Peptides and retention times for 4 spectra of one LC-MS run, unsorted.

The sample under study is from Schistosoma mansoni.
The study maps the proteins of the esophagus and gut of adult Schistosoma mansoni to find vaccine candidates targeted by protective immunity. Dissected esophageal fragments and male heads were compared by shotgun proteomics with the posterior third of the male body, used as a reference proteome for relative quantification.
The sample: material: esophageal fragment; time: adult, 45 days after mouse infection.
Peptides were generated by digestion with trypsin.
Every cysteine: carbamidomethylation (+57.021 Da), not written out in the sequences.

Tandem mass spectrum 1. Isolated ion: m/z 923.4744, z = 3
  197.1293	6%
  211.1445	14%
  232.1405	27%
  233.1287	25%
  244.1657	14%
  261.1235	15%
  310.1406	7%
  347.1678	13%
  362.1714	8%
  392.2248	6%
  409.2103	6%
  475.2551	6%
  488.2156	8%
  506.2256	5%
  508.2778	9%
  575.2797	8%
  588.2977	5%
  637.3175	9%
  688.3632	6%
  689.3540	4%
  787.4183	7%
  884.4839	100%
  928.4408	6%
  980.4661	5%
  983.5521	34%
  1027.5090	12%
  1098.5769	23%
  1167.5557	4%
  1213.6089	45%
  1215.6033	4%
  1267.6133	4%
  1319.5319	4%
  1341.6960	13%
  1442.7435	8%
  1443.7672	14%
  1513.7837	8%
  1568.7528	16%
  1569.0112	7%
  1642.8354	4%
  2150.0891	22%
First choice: IPYTGSPPDVVEATKDDVPVILDDGR
Match confidence: very strong, 99%
Explained peaks:
  197.1293	6% [VP internal]
  211.1445	14% [b2]
  232.1405	27% [y2]
  233.1287	25% [PY-28 internal]
  244.1657	14% [none]
  261.1235	15% [PY internal]
  310.1406	7% [PPD internal]
  347.1678	13% [y3]
  362.1714	8% [PYT internal]
  392.2248	6% [none]
  409.2103	6% [PPDV internal]
  475.2551	6% [b4]
  488.2156	8% [none]
  506.2256	5% [PYTGS internal]
  508.2778	9% [PPDVV internal]
  575.2797	8% [y5]
  588.2977	5% [none]
  637.3175	9% [PPDVVE internal]
  688.3632	6% [y6]
  689.3540	4% [none]
  787.4183	7% [none]
  884.4839	100% [y8]
  928.4408	6% [b9]
  980.4661	5% [none]
  983.5521	34% [y9]
  1027.5090	12% [b10]
  1098.5769	23% [y10]
  1167.5557	4% [none]
  1213.6089	45% [y11]
  1215.6033	4% [none]
  1267.6133	4% [none]
  1319.5319	4% [none]
  1341.6960	13% [y12]
  1442.7435	8% [y13]
  1443.7672	14% [none]
  1513.7837	8% [y14]
  1568.7528	16% [none]
  1569.0112	7% [none]
  1642.8354	4% [y15]
  2150.0891	22% [y20]
Eluted at 63.0 min

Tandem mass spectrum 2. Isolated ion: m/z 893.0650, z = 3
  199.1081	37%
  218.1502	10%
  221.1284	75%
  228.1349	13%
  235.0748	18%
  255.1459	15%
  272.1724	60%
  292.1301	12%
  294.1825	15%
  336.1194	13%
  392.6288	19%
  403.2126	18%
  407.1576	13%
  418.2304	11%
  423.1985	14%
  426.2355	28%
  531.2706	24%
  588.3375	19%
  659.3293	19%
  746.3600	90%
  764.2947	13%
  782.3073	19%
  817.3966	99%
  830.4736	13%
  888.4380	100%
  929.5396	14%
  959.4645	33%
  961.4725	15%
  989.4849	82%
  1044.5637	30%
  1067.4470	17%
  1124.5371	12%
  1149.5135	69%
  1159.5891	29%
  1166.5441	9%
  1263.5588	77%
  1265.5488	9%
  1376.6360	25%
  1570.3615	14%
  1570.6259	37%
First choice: SM(ox)SESMLIDGYALNCTAASQQMPR
Match confidence: strong, 90%
Close rivals: SMSESM(ox)LIDGYALNCTAASQQMPR - very weak, 5%
Positional isomers that this scan does not fully resolve.
Explained peaks, assuming the first:
  199.1081	37% [none]
  218.1502	10% [none]
  221.1284	75% [none]
  228.1349	13% [LN internal]
  235.0748	18% [b2]
  255.1459	15% [y2-17]
  272.1724	60% [y2]
  292.1301	12% [GYA internal]
  294.1825	15% [none]
  336.1194	13% [DGY internal]
  392.6288	19% [none]
  403.2126	18% [y3]
  407.1576	13% [DGYA internal]
  418.2304	11% [none]
  423.1985	14% [none]
  426.2355	28% [none]
  531.2706	24% [y4]
  588.3375	19% [none]
  659.3293	19% [y5]
  746.3600	90% [y6]
  764.2947	13% [b7-18]
  782.3073	19% [b7]
  817.3966	99% [y7]
  830.4736	13% [none]
  888.4380	100% [y8]
  929.5396	14% [none]
  959.4645	33% [none]
  961.4725	15% [none]
  989.4849	82% [y9]
  1044.5637	30% [none]
  1067.4470	17% [b10]
  1124.5371	12% [none]
  1149.5135	69% [y10]
  1159.5891	29% [none]
  1166.5441	9% [none]
  1263.5588	77% [y11]
  1265.5488	9% [none]
  1376.6360	25% [y12]
  1570.3615	14% [none]
  1570.6259	37% [none]
Eluted at 59.1 min

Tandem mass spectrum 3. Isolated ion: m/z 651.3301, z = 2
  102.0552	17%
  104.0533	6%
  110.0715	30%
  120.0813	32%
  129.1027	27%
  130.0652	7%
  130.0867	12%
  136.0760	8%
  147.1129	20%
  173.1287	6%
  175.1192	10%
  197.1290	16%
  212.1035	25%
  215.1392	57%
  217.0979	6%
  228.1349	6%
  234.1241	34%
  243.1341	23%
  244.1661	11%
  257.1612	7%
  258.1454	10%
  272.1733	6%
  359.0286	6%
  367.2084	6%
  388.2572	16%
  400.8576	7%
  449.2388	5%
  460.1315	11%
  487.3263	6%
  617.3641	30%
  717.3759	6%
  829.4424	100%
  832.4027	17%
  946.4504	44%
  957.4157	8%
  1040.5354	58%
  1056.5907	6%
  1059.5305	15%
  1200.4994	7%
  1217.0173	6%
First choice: ELLNDDDVLQK
Match confidence: strong, 90%
Explained peaks:
  102.0552	17% [a1]
  104.0533	6% [none]
  110.0715	30% [none]
  120.0813	32% [none]
  129.1027	27% [y1-18]
  130.0652	7% [none]
  130.0867	12% [y1-17]
  136.0760	8% [none]
  147.1129	20% [y1]
  173.1287	6% [none]
  175.1192	10% [none]
  197.1290	16% [none]
  212.1035	25% [none]
  215.1392	57% [a2]
  217.0979	6% [none]
  228.1349	6% [none]
  234.1241	34% [none]
  243.1341	23% [b2]
  244.1661	11% [none]
  257.1612	7% [y2-18]
  258.1454	10% [y2-17]
  272.1733	6% [none]
  359.0286	6% [none]
  367.2084	6% [none]
  388.2572	16% [y3]
  400.8576	7% [none]
  449.2388	5% [none]
  460.1315	11% [NDDD internal]
  487.3263	6% [y4]
  617.3641	30% [none]
  717.3759	6% [y6]
  829.4424	100% [none]
  832.4027	17% [y7]
  946.4504	44% [y8]
  957.4157	8% [none]
  1040.5354	58% [none]
  1056.5907	6% [none]
  1059.5305	15% [y9]
  1200.4994	7% [none]
  1217.0173	6% [none]
Eluted at 45.5 min

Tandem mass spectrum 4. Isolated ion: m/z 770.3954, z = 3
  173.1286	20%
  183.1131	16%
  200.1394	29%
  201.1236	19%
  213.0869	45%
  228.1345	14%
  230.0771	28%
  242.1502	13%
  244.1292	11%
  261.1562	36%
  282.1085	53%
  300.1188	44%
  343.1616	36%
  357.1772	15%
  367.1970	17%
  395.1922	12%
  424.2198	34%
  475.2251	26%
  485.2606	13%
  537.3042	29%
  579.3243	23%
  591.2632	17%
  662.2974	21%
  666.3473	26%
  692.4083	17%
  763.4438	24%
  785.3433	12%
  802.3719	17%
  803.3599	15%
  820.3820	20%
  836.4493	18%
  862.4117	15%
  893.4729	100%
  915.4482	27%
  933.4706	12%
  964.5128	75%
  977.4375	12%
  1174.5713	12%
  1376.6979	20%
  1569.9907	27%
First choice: VTIDNNYLPDSLAGGIELYNK
Match confidence: very strong, 99%
Explained peaks:
  173.1286	20% [a2]
  183.1131	16% [b2-18]
  200.1394	29% [none]
  201.1236	19% [b2]
  213.0869	45% [PD internal]
  228.1345	14% [GGI internal]
  230.0771	28% [DN internal]
  242.1502	13% [LAG internal]
  244.1292	11% [y2-17]
  261.1562	36% [y2]
  282.1085	53% [PDS-18 internal]
  300.1188	44% [PDS internal]
  343.1616	36% [IDN internal]
  357.1772	15% [GGIE internal]
  367.1970	17% [none]
  395.1922	12% [none]
  424.2198	34% [y3]
  475.2251	26% [none]
  485.2606	13% [none]
  537.3042	29% [y4]
  579.3243	23% [none]
  591.2632	17% [none]
  662.2974	21% [none]
  666.3473	26% [y5]
  692.4083	17% [none]
  763.4438	24% [none]
  785.3433	12% [none]
  802.3719	17% [b7-18]
  803.3599	15% [b7-17]
  820.3820	20% [b7]
  836.4493	18% [y7]
  862.4117	15% [none]
  893.4729	100% [y8]
  915.4482	27% [none]
  933.4706	12% [b8]
  964.5128	75% [y9]
  977.4375	12% [none]
  1174.5713	12% [none]
  1376.6979	20% [y13]
  1569.9907	27% [none]
Eluted at 69.1 min